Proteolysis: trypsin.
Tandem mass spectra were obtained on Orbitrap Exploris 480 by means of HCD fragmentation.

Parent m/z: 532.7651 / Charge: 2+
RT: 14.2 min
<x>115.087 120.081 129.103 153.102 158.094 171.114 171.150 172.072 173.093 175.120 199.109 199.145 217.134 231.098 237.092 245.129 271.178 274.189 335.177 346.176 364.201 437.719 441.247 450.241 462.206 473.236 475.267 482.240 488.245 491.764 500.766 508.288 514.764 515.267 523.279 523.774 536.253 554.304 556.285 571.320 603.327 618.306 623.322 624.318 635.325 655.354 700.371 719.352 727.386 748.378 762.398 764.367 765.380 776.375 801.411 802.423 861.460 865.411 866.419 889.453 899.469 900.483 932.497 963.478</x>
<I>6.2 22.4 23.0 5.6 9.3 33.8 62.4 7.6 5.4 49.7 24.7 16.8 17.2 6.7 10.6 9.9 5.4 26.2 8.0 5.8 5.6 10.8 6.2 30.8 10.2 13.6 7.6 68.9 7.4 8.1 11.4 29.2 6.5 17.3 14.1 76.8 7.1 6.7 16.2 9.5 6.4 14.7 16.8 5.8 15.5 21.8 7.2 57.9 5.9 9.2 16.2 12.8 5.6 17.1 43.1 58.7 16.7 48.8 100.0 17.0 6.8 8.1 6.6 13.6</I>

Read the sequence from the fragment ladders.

The precursor at m/z 532.7651, charge 2+, has a neutral mass of 1063.516 Da.

y series, C-terminal residue first, counted from water plus a proton (19.018):
y2 237.092: +218.074 = a gap that fits A + M(+15.99), or M + S (order open)
y4 462.206: +225.114 = a gap that fits P + Q (order open)
y5 618.306: +156.100 = R
y6 719.352: +101.046 = T
y7 866.419: +147.067 = F
y8 963.478: +97.059 = P
MH+ - last y ion: 101.04 = T

b series (read from the N-terminus; start 1.007, a proton):
b2 199.109: +198.102 = a gap that fits P + T (order open)
b3 346.176: +147.067 = F
b5 603.327: +257.151 = a gap that fits E + K, or R + T (order open)
b6 700.371: +97.044 = P
What is left from the last b ion to MH+ less water: 346.14 = unidentified residues

Between the cleavages of b 700.371 and y 237.092, by the precursor mass: 128.07 = Q

That gives TPFTRPQ[218.074]; these steps do not settle the rest.

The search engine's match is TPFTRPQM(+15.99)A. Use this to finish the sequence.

218.074 = M(+15.99)A (calculated 218.073)
Its calculated mass is 1063.512 Da, and the precursor gives 1063.516.

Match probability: 99%
Assigned peaks: {"866.419": "y_7+", "482.240": "y_8++", "802.423": "y_7-CH4SO+", "719.352": "y_6+", "171.114": "a_2+", "450.241": "y_8-CH4SO++", "199.109": "b_2+", "120.081": "immonium F", "655.354": "y_6-CH4SO+", "618.306": "y_5+", "963.478": "y_8+", "473.236": "y_8-H2O++", "500.766": "precursor-CH4SO++", "237.092": "y_2+", "462.206": "y_4+", "488.245": "b_8++", "700.371": "b_6+", "554.304": "y_5-CH4SO+", "603.327": "b_5+", "346.176": "b_3+", "173.093": "y_2-CH4SO+"}